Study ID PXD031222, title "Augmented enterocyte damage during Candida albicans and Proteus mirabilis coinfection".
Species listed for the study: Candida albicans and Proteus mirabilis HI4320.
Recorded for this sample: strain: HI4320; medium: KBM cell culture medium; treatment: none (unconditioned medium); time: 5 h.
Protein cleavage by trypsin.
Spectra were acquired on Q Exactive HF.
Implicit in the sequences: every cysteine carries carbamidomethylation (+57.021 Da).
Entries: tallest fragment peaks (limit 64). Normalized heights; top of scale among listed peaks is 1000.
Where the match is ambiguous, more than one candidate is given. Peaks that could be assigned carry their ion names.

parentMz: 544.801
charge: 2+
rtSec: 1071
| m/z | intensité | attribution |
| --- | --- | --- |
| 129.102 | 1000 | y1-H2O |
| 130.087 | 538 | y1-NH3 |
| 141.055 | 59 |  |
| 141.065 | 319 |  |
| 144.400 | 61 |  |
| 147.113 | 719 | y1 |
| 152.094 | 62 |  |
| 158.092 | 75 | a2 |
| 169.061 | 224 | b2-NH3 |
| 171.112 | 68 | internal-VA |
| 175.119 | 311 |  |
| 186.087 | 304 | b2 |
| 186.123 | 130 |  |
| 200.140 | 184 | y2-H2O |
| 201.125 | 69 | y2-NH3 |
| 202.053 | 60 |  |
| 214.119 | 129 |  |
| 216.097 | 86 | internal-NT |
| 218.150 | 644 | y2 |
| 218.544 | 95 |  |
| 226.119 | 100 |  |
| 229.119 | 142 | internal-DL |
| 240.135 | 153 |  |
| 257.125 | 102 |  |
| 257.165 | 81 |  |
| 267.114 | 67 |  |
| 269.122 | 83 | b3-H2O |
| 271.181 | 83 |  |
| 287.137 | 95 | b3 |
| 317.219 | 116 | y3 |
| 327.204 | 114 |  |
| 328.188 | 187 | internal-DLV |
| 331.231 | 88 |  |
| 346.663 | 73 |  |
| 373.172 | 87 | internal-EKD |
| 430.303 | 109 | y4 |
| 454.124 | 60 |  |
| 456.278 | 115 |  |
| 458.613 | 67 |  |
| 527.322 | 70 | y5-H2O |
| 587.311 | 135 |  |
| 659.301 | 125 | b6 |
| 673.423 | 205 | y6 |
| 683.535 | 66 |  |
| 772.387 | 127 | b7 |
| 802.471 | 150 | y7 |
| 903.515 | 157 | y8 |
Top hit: ANTEKDLVAK
Reliability: 99%
Formula: C46H81N13O17
Calculated monoisotopic mass: 1087.5873 Da
Share of listed intensity explained: 69%
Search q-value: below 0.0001
Protein's organism: Proteus mirabilis
Observed mass: 1087.587 Da
Order taken from the database: A1-N2, K5-D6